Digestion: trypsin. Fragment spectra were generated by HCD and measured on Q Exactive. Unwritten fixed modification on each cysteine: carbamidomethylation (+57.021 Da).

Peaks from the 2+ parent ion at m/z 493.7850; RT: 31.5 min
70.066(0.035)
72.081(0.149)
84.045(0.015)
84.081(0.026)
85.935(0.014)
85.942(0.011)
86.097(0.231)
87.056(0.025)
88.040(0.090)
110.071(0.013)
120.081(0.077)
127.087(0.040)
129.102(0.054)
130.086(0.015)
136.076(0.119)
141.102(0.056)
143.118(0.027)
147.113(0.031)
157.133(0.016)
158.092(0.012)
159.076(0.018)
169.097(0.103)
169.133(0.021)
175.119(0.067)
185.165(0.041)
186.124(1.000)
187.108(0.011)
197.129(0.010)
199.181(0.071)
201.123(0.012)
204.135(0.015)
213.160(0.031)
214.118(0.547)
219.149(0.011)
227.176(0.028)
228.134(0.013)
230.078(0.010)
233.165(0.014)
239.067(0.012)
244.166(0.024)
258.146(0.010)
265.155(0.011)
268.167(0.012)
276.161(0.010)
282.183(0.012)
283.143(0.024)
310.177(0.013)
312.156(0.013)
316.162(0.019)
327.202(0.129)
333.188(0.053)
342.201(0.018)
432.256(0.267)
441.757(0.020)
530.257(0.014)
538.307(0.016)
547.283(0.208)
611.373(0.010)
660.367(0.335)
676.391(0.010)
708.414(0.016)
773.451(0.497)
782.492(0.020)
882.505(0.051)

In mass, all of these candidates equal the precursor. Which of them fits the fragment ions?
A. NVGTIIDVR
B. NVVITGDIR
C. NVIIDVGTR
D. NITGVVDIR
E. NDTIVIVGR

C = NVIIDVGTR. In terms of matched b and y ions, the counts are 3 for A, 3 for B, 8 for C, 2 for D and 2 for E.

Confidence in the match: 99%
Peak labels: 175.12: y1+, 333.19: y3+, 432.26: y4+, 547.28: y5+, 660.37: y6+, 773.45: y7+, 214.12: b2+, 327.20: b3+, 158.09: y1-NH3+, 316.16: y3-NH3+, 530.26: y5-NH3+, 310.18: b3-NH3+, 87.06: a1+, 186.12: a2+, 159.08: internal GT, 185.17: internal VI-CO, 199.18: internal II-CO, 213.16: internal VI, 227.18: internal II, 258.15: internal VGT, 342.20: internal IID, 72.08: Imm-V, 86.10: Imm-L/I, 88.04: Imm-D